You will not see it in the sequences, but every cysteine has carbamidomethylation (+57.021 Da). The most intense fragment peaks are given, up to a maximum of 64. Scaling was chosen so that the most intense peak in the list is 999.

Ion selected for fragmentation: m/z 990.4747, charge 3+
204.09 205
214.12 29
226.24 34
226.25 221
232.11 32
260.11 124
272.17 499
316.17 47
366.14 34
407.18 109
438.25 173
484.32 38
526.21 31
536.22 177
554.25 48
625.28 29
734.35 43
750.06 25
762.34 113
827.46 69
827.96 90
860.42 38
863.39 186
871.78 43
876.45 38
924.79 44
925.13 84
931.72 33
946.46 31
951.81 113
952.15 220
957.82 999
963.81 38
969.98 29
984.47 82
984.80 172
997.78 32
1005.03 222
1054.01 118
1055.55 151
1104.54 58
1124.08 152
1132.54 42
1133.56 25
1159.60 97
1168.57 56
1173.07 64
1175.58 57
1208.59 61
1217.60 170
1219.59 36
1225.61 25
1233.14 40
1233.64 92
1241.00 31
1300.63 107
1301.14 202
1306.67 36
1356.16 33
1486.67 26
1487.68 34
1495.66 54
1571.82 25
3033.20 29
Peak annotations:
272.17	y2 +PR
536.22	y4 +PS(+79.97)
876.45	y16^2+
1054.01	y19^2+ +PEE
1104.54	y20^2+ +T
1173.07	y21^2+ +H
1208.59	y22^2+ +A
260.11	b2 +VC
407.18	b3 +F
554.25	b4 +F
625.28	b5 +A
762.34	b6 +H
863.39	b7 +T
1132.54	b20^2+
1217.60	b22^2+ +AV
438.25	y4-H3PO4
827.46	y16-H3PO4^2+
1005.03	y19-H3PO4^2+
1055.55	y20-H3PO4^2+
1124.08	y21-H3PO4^2+
1159.60	y22-H3PO4^2+
1233.14	y23-H3PO4^2+
1306.67	y24-H3PO4^2+
1300.63	b24-H3PO4^2+
232.11	a2
734.35	a6
957.82	parent-H3PO4^3+
984.47	parent-H2O^3+
984.80	parent-NH3^3+
526.21	internal CFFA
827.96	y16-H3PO4^2+ iso1
1233.64	y23-H3PO4^2+ iso1
1301.14	b24-H3PO4^2+ iso1
First choice: VCFFAHTPEELRPLYASTGSAVPS(+79.97)PR 90%
Modified residues: phosphorylation on S24; Formula: C130H198N35O41PS; Calculated monoisotopic mass: 2968.3943 Da; Mass error: +2.7 ppm; Cleavages seen: 10 of 25; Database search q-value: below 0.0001; Observed mass: 2968.402 Da; Order not shown by the fragments: V1-C2, P8-E10, L11-S20, A21-V22, P23-S24, P25-R26

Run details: The sample was prepared from Arabidopsis thaliana. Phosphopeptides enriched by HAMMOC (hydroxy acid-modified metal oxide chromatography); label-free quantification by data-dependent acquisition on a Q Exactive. Conditions of this sample: strain: Col-0; genotype: wild type; material: shoot; treatment: abscisic acid (ABA); dose: 50 µM; time: 90 min; extract: phosphopeptide enrichment (HAMMOC). The protease used was trypsin. Note that the data were acquired on Q Exactive with HCD fragmentation.